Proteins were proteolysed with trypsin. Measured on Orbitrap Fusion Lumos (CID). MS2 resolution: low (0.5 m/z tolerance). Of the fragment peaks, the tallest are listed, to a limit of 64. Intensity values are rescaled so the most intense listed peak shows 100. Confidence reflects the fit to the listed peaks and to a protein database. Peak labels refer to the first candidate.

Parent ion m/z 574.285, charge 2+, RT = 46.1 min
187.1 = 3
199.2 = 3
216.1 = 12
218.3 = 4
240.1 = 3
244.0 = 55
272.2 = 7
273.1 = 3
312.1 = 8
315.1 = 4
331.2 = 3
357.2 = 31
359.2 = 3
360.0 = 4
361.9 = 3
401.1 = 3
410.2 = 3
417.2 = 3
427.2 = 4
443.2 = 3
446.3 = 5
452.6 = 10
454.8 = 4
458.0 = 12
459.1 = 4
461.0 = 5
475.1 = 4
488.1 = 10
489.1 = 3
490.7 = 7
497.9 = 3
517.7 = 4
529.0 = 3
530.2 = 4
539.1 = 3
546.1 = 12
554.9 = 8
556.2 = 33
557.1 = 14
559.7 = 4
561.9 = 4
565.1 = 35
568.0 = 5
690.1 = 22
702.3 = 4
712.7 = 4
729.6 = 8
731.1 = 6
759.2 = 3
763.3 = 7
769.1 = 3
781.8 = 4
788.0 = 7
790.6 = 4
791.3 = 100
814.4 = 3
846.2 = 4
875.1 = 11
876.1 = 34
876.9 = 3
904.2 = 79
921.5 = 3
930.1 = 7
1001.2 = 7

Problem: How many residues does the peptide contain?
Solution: Number of residues: 10.

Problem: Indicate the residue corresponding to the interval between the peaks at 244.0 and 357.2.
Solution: Gap of 113.2 observed, consistent with residue mass 113.1 for leucine or isoleucine (L/I).

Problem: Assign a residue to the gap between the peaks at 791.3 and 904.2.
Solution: The spacing comes out at 112.9. That corresponds to leucine or isoleucine (L/I), residue mass 113.1.

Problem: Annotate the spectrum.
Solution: 331.2 -> y3; 690.1 -> y6; 791.3 -> y7; 904.2 -> y8; 452.6 -> y8²⁺; 546.1 -> y9²⁺; 244.0 -> b2; 357.2 -> b3; 458.0 -> b4; 702.3 -> b6; 930.1 -> b8; 1001.2 -> b9; 216.1 -> a2; 565.1 -> precursor-H2O²⁺; 459.1 -> b4 iso1

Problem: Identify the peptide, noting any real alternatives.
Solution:
1. GWITDEDIAK | almost certain

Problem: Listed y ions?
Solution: y3, y6, y7, y8 and y9.

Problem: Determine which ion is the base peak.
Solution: m/z 791.3 is identified as y7, representing the last 7 residues (TDEDIAK), charge 1+.